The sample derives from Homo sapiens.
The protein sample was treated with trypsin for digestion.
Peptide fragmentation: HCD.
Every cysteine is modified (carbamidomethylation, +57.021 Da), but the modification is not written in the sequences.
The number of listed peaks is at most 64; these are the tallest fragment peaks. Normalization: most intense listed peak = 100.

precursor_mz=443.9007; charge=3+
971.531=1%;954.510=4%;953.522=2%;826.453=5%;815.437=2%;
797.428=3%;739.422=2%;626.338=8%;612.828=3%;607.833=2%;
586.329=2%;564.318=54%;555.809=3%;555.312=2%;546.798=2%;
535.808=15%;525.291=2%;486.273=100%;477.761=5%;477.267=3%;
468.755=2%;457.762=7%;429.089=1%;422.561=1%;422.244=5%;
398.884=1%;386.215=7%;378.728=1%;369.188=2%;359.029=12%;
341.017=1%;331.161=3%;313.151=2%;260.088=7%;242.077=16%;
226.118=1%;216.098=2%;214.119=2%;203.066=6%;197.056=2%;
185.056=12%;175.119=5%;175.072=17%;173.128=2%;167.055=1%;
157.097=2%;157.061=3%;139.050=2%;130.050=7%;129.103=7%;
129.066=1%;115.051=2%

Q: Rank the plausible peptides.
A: DSGVGASLTRPNR - almost certain

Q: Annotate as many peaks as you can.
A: 175.12 -> y1; 386.22 -> y3; 378.73 -> y6^2; 422.24 -> y7^2; 457.76 -> y8^2; 971.53 -> y9; 486.27 -> y9^2; 535.81 -> y10^2; 564.32 -> y11^2; 607.83 -> y12^2; 203.07 -> b2; 260.09 -> b3; 369.19 -> y3-17; 525.29 -> y4-17; 626.34 -> y5-17; 739.42 -> y6-17; 826.45 -> y7-17; 953.52 -> y9-18; 954.51 -> y9-17; 477.27 -> y9-18^2; 477.76 -> y9-17^2; 555.31 -> y11-18^2; 555.81 -> y11-17^2; 185.06 -> b2-18; 242.08 -> b3-18; 175.07 -> a2; 129.07 -> GA internal; 129.10 -> GV-28 internal; 157.10 -> GV internal; 214.12 -> GVG internal; 216.10 -> GAS internal

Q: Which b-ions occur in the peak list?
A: b2 and b3.

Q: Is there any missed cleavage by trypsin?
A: Count: 0.